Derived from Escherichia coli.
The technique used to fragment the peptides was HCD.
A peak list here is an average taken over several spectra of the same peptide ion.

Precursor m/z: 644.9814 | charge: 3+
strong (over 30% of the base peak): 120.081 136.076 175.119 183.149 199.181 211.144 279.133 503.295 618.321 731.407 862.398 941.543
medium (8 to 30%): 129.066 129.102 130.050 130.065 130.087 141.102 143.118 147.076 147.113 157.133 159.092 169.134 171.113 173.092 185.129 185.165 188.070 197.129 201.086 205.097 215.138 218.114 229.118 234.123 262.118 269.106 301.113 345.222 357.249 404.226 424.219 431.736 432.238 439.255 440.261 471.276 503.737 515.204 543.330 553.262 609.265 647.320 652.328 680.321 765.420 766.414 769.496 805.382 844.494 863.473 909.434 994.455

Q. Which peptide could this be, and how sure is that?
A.
1. AEDNGQTFEPLIDVQTR, probability 99%

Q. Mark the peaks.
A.
175.12  y1
404.23  y3
503.30  y4
618.32  y5
731.41  y6
844.49  y7
941.54  y8
471.28  y8²⁺
201.09  b2
173.09  a2
439.26  PLID internal
120.08  immonium F

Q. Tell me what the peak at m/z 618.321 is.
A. What appears at m/z 618.321 is y5, namely the last 5 residues (DVQTR), charge 1+.

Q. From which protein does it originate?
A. Probable multidrug ABC transporter permease YbhS (ybhS, P0AFQ2), residues 154 to 170.